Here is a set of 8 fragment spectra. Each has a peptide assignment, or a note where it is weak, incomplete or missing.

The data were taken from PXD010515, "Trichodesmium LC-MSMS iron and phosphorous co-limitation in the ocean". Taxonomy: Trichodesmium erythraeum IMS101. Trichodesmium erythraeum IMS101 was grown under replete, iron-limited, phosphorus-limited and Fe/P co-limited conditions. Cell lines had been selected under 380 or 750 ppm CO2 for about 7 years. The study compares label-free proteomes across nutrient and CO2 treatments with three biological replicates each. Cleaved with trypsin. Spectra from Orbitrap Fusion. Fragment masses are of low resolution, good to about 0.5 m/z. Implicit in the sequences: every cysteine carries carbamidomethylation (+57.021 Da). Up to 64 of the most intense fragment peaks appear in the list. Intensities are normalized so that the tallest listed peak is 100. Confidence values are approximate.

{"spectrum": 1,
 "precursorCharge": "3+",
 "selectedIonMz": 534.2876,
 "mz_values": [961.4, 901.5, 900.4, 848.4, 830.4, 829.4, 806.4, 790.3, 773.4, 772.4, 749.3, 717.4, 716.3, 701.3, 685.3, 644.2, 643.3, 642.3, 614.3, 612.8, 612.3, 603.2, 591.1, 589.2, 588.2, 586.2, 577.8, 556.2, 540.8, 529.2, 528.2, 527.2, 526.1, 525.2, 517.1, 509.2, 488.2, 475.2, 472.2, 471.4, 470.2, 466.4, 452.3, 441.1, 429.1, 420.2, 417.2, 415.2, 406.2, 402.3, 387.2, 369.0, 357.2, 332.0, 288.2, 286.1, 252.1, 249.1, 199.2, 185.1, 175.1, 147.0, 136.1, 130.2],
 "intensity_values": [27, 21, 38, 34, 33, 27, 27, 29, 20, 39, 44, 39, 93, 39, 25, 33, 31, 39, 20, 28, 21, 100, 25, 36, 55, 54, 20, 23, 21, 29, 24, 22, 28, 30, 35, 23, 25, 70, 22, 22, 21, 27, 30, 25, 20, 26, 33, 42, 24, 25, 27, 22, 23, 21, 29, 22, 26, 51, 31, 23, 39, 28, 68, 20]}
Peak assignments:
y1 +R	175.1
y4 +GNE	475.2
y5 +Q	603.2
y6 +L	716.3
y7 +I	829.4
y7(2+)	415.2
y8 +A	900.4
b4	517.1
b5 +A	588.2
b6 +I	701.3
b7 +A	772.4
b7(2+)	387.2
y2-H2O	286.1
prec-H2O(3+)	528.2
y6+i	717.4
b7+i	773.4
y8+i	901.5
Plausible peptides:
1. LM[Oxidation]QQAIAILQGNER	99%

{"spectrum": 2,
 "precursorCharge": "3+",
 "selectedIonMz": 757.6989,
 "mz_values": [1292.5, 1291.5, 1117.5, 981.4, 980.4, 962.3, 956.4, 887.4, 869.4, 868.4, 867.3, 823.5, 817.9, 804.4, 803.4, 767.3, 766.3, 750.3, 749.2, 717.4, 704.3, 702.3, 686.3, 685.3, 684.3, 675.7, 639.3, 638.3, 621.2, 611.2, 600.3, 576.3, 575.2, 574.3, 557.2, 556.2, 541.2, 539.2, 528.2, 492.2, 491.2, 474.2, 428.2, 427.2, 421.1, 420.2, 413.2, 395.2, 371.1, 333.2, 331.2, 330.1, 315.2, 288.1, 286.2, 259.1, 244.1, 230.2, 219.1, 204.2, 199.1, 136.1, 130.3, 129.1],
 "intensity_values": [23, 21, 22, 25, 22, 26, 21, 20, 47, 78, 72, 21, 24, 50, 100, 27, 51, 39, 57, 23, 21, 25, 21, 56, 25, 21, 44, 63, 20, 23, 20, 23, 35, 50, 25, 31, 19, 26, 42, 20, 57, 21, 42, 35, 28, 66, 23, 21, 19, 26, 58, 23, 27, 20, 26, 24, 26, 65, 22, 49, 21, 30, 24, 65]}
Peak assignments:
y2 +GK	204.2
y3 +E	333.2
y4 +S	420.2
y5 +A	491.2
y6 +M[Oxidation]	638.3
y7 +Q	766.3
y8 +T	867.3
y9 +L	980.4
b2 +TK	230.2
b3 +T	331.2
b4 +P	428.2
b12	1291.5
b15(2+) +LTQ	817.9
y1-H2O	129.1
y3-H2O	315.2
y5-NH3	474.2
y6-NH3	621.2
y13-H2O(2+)	684.3
y5+i	492.2
y7+i	767.3
Plausible peptides:
1. TKTPTLDEFGSNLTQM[Oxidation]ASEGK	99%

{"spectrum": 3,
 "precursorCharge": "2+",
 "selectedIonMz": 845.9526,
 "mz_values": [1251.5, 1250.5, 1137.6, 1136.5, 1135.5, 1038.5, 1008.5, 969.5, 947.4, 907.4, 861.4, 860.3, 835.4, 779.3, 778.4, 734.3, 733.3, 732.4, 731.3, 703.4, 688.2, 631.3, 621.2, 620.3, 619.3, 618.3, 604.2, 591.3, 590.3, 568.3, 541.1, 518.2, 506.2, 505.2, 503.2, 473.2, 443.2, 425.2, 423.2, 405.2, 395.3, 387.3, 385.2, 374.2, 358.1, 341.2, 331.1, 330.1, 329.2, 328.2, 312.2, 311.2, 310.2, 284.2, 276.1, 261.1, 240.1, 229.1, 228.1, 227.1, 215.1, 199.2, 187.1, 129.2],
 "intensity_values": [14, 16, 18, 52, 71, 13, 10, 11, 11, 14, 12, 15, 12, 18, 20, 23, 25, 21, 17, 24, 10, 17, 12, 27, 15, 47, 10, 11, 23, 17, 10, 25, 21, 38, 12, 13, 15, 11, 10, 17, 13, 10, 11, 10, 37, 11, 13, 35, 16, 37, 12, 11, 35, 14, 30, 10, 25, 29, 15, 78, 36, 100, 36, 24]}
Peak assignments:
y2 +KE	276.1
y3 +E	405.2
y4 +L	518.2
y5 +L	631.3
y6 +F	778.4
y7 +E	907.4
y8 +M	1038.5
y9 +P	1135.5
y9(2+)	568.3
y10 +D	1250.5
b2 +LL	227.1
b3 +T	328.2
b3-H2O	310.2
b4-H2O	423.2
a2	199.2
y9+i	1136.5
y10+i	1251.5
Plausible peptides:
1. LLTLDPMEFLLEKE	99%

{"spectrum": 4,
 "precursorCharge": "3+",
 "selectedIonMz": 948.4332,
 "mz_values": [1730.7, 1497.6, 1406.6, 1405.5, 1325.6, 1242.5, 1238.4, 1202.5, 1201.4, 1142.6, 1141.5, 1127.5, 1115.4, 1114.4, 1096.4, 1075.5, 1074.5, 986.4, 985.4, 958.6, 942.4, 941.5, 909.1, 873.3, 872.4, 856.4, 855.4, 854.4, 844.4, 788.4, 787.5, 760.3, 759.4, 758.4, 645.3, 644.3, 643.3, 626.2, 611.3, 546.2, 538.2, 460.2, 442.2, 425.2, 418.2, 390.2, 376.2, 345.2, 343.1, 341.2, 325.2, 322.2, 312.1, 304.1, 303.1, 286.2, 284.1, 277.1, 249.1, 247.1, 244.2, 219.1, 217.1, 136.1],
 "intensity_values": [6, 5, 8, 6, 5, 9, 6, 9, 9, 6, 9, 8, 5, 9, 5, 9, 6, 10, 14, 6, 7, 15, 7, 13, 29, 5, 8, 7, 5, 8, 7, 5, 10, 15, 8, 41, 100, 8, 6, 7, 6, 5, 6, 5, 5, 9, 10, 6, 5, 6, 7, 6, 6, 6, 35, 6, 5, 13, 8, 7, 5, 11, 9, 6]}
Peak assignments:
y2 +QR	303.1
y3 +D	418.2
y4 +Q	546.2
y5 +P	643.3
y5(2+)	322.2
y6 +D	758.4
y7 +N	872.4
y8 +L	985.4
y9 +E	1114.4
y10 +S	1201.4
y12 +GF	1405.5
b2 +FE	277.1
b3 +L	390.2
b6 +FIH	787.5
b7 +G	844.4
b9 +TE	1074.5
y5-NH3	626.2
y7-H2O	854.4
y7-NH3	855.4
y9-H2O	1096.4
a2	249.1
imm Y	136.1
y5+i	644.3
y7-NH3+i	856.4
y7+i	873.3
y9+i	1115.4
Plausible peptides:
1. FELFIHGTEYSNGFSELNDPQDQR	99%

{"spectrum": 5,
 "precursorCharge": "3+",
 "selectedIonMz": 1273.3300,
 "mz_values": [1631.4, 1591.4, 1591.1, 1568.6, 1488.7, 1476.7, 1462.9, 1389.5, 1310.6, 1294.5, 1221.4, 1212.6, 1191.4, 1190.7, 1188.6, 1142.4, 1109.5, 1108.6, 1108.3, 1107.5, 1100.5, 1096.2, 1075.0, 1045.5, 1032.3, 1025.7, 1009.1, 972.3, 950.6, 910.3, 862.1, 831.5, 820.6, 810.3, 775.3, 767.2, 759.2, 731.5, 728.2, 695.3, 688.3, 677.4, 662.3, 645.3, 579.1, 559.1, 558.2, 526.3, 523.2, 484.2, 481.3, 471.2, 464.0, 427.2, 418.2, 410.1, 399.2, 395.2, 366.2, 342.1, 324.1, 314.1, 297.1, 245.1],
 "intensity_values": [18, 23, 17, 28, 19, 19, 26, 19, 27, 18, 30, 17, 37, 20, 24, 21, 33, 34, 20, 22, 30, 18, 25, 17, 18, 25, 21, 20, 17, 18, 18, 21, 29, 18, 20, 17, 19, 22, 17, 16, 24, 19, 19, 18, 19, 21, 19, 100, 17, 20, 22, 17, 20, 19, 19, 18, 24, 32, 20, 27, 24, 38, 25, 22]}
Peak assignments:
y10	1108.6
y12 +TT	1310.6
b5	526.3
b20(2+)	1096.2
b3-NH3	324.1
Plausible peptides:
1. IVQNALPIFAELENNLNILASTETTNQSTTTSNKK	60%

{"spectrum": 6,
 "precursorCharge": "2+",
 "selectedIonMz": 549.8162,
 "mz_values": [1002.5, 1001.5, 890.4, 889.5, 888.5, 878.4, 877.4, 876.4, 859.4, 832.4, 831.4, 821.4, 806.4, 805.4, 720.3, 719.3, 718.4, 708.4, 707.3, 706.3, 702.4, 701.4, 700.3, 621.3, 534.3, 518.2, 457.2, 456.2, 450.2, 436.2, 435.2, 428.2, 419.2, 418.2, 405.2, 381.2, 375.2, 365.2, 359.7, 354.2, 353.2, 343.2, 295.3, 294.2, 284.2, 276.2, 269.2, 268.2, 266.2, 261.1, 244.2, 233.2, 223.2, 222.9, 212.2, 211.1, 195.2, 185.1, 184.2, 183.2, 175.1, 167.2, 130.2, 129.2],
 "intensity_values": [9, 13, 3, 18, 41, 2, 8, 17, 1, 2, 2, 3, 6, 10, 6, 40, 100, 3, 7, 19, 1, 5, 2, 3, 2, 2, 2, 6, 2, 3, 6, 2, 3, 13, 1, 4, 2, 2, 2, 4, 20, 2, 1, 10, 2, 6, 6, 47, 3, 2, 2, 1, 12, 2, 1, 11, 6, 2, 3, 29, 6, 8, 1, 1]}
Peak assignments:
y1 +R	175.1
y3 +PY	435.2
y4 +V	534.3
y5 +S	621.3
y6 +P	718.4
y7 +I	831.4
y8 +G	888.5
y9 +I	1001.5
b2 +PI	211.1
b3 +G	268.2
b4 +I	381.2
y3-NH3	418.2
y6-H2O	700.3
y6-NH3	701.4
a2	183.2
a4	353.2
y3-NH3+i	419.2
y6-NH3+i	702.4
y6+i	719.3
y7+i	832.4
y8+i	889.5
y9+i	1002.5
Plausible peptides:
1. PIGIPSVPYR	90%

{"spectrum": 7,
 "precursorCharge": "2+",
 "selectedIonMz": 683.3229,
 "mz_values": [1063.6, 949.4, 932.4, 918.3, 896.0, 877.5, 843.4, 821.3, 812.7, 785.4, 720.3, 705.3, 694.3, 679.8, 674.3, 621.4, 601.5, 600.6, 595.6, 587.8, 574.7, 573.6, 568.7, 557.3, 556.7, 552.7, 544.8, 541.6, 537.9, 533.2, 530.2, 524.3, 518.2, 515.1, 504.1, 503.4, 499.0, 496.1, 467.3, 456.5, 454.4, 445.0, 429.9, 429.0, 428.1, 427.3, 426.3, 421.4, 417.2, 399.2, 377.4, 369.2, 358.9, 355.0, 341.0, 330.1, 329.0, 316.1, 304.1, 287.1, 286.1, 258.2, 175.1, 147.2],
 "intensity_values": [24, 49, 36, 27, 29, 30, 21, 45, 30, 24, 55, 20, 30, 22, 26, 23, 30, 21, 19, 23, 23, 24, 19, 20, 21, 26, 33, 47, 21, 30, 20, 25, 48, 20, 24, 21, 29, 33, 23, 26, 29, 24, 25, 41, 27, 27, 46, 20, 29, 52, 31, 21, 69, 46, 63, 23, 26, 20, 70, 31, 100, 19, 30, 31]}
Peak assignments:
y1 +K	147.2
y3 +TE	377.4
y6 +DVE	720.3
y7 +T	821.3
y8 +Q	949.4
b2 +SS	175.1
b3 +E	304.1
b4 +I	417.2
y2-H2O	258.2
b3-H2O	286.1
b4-H2O	399.2
b8-NH3	843.4
prec-H2O(2+)	674.3
Plausible peptides:
1. SSEIQTDVETEK	99%

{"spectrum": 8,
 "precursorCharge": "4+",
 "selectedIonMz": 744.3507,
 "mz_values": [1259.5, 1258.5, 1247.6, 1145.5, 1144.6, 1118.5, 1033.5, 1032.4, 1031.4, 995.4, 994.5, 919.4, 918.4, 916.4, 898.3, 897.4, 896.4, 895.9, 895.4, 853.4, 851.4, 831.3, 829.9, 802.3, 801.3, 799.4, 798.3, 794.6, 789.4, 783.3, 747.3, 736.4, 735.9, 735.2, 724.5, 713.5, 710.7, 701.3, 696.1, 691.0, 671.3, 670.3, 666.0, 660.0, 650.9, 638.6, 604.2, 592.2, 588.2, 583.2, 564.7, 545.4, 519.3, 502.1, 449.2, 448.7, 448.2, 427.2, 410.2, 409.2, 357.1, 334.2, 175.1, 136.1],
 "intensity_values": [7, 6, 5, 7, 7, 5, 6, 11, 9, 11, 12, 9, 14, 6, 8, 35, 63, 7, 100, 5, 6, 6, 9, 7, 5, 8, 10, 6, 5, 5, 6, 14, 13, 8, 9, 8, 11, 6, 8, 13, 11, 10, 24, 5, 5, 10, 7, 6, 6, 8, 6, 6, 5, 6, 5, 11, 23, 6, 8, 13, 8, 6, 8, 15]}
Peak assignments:
y1 +R	175.1
y3 +PH	409.2
y5 +CT	670.3
y6 +Q	798.3
y7 +P	895.4
y7(2+)	448.2
y8 +V	994.5
y10 +TY	1258.5
y13(2+) +NQS	794.6
y14(2+) +N	851.4
y15(2+) +E	916.4
b7	789.4
b8 +E	918.4
b9 +I	1031.4
b10 +L	1144.6
imm Y	136.1
b8+i	919.4
Plausible peptides:
1. VTCGNKEEILENNQSTYVPQCTPHR	99%